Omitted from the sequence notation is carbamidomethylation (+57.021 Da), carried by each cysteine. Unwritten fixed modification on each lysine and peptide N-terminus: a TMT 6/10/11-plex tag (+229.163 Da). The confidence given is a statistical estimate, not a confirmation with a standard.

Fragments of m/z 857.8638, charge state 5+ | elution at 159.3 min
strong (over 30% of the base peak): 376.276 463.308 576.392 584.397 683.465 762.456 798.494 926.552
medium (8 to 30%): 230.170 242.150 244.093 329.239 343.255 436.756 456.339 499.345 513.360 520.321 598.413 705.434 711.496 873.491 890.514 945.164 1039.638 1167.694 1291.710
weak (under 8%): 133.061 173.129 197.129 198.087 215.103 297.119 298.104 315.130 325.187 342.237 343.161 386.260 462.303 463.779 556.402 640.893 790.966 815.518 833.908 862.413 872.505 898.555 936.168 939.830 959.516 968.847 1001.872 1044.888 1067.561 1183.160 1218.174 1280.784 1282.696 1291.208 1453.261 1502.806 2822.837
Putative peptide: IIGAVDQIQLTQAQLEERQAEM[+15.9949]EGAVQSIQGELSK
P(correct): 99%
Runners-up: none in contention
Modified residues: oxidation on M22 | Theoretical neutral mass: 4284.2677 Da | Precursor error: +3.5 ppm | Share of listed intensity explained: 73% | Bonds covered: 18 of 34 | Organism: Homo sapiens | Measured neutral mass: 4284.283 Da
Assigned peaks: 376.276 is y1 | 463.308 is y2 | 576.392 is y3 | 705.434 is y4 | 762.456 is y5 | 890.514 is y6 | 343.255 is b1 | 456.339 is b2 | 513.360 is b3 | 584.397 is b4 | 683.465 is b5 | 798.494 is b6 | 926.552 is b7 | 1039.638 is b8 | 1167.694 is b9 | 1280.784 is b10 | 1218.174 is b20++ | 1282.696 is b21++ | 872.505 is y6-H2O | 873.491 is y6-NH3 | 436.756 is y6-H2O++ | 556.402 is a4 | 898.555 is a7 | 215.103 is int VD | 242.150 is int QI | 244.093 is int DQ | 297.119 is int QGE-H2O | 315.130 is int QGE | 343.161 is int VDQ | 230.170 is intact tag

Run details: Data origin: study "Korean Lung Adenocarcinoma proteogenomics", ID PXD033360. Species of origin: Homo sapiens. Conditions of this sample: material: lung tissue; clinical group: never-smoker lung adenocarcinoma without EGFR or ALK alteration; extract: tryptic peptides, high-pH reversed-phase fraction, global proteome; fraction: 16. The digestion used trypsin. Fragment spectra were generated by HCD and measured on Q Exactive.